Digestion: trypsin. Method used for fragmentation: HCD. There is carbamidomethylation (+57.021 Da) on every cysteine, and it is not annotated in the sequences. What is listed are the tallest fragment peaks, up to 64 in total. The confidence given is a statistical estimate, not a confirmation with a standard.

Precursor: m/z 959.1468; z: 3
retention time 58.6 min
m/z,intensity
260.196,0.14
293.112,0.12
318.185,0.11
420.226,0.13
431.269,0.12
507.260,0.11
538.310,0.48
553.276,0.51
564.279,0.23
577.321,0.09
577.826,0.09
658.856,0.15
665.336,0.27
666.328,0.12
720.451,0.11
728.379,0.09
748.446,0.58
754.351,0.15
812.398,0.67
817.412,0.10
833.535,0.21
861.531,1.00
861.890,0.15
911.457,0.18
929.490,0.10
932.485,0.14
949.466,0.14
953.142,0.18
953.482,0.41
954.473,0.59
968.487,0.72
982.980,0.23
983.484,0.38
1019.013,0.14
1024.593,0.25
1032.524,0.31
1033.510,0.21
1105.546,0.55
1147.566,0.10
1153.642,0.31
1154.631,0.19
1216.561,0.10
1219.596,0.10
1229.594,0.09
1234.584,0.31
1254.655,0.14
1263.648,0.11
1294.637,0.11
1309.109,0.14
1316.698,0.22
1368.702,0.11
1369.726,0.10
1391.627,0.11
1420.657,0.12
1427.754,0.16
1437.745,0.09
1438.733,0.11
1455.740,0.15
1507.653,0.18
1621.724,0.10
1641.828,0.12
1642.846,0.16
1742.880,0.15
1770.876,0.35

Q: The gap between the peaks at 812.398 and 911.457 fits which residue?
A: The spacing comes out at 99.059. That corresponds to valine (V), residue mass 99.068.

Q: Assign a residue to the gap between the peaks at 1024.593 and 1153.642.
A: The two peaks differ by 129.049; this matches glutamate (E), residue mass 129.043.

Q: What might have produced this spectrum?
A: RPQGVPLIYETNSWEHGVFTGSCLK
Estimated confidence: 0.99
Other candidates: none

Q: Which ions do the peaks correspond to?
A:
y2: 260.196
int(YE): 293.112
b6++: 318.185
y3: 420.226
b8++: 431.269
y4: 507.260
b5: 538.310
y10++: 553.276
y5: 564.279
b10++: 577.321
b10++ 13C: 577.826
y6: 665.336
a7: 720.451
b13++: 728.379
b7: 748.446
y13++: 754.351
y7: 812.398
a8: 833.535
b8: 861.531
y15++: 861.890
y8: 911.457
precursor-H2O+++: 953.142
precursor-H2O+++ 13C: 953.482
b16++: 954.473
y9: 968.487
b17++: 982.980
b17++ 13C: 983.484
b9: 1024.593
b18++: 1032.524
y10: 1105.546
b20-H2O++: 1147.566
b10: 1153.642
y11-H2O: 1216.561
b22-H2O++: 1219.596
y11: 1234.584
y12: 1420.657
a13: 1427.754
b13-H2O: 1437.745
b13-NH3: 1438.733
b13: 1455.740
y14: 1621.724
b14: 1641.828
a15: 1742.880
b15: 1770.876

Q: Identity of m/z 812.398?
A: It is y7 at m/z 812.398: the last 7 residues (FTGSCLK), charge 1+.

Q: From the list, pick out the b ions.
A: b5, b6, b7, b8, b9, b10, b13, b14, b15, b16, b17 and b18.

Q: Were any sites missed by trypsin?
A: There are none.

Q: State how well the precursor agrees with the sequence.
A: The calculated value is m/z 959.1447, and the resulting error is +2.2 ppm.